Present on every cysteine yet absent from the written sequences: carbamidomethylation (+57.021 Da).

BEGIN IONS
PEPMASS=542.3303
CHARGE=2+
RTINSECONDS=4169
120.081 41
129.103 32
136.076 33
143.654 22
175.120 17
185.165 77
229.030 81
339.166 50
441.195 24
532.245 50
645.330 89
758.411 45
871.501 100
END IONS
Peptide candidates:
#1 VILLENLNR | 0.99
Mods: none
Calculated monoisotopic mass: 1082.6448 Da
Error: +1.2 ppm
Share of listed intensity explained: 50%
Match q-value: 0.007
Protein match: Cullin-9 (CUL9, Q8IWT3)
Observed mass: 1082.646 Da
Order taken from the database: V1-I2, E5-N8
Ions assigned:
- y1, 175.120
- a2, 185.165
- y5, 645.330
- y6, 758.411
- y7, 871.501

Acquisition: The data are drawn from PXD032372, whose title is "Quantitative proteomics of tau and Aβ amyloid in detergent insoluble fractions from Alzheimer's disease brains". Taxon: Homo sapiens. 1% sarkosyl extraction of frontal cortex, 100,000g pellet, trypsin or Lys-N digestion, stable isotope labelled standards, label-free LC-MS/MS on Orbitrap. The sample: material: frontal cortex; clinical group: Alzheimer's disease. Proteins were cut into peptides with trypsin. Fragmentation was carried out by HCD, with Orbitrap Eclipse as the instrument.